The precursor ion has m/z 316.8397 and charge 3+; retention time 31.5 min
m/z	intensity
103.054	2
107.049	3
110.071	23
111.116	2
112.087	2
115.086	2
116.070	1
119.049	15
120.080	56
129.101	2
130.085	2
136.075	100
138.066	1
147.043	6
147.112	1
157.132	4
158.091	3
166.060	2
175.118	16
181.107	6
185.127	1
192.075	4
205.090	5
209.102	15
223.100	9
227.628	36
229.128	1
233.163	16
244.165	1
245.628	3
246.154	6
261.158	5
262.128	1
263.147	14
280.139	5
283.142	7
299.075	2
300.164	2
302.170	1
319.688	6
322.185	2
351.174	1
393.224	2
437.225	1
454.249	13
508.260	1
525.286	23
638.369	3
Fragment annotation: imm Y 136.075; imm F 120.080; y4++ 227.628; imm H 110.071; y5+ 525.286; internal-FL-CO 233.163; y1+ 175.118; internal-AH 209.102; y5++ 263.147; y4+ 454.249; a2+ 283.142; y6++ 319.688; internal-AH-CO 181.107; y2+ 246.154; internal-AHA 280.139; internal-FL 261.158; internal-LA-CO 157.132; y1-NH3+ 158.091; y6+ 638.369; y7++ 393.224; y3-NH3+ 300.164; internal-LAH 322.185; imm R-NH3 112.087; y2-NH3+ 229.128; internal-LA 185.127; internal-AHAA 351.174; y5-NH3+ 508.260; y4-NH3+ 437.225
Top hit: YFLAHAAR
Probability correct: 0.99
Modifications: none | Chemical formula: C45H65N13O10 | Monoisotopic mass: 947.4977 Da | Mass error: -0.5 ppm | Intensity explained: 85% | Backbone bonds with an ion: 6 of 7 | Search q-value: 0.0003 | Protein: Zuotin (DASC09_007450, A0AAV5QG43) | Position in protein: 34-41 | Order not fixed by the main ion series: H5-A6

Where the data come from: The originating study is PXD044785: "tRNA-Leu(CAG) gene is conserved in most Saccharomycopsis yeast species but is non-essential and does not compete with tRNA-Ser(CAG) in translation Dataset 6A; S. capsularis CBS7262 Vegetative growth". The sample was prepared from Saccharomycopsis capsularis. Cells scraped from YPD agar; Preomics iST lysis, LysC/trypsin digestion, optional iST column fractionation; C18 nanoLC (60 min for fractions, 180 min for whole lysate) on Q Exactive, DDA top-12 HCD. The digesting enzyme was trypsin. The spectra come from Q Exactive, and fragmentation was by HCD.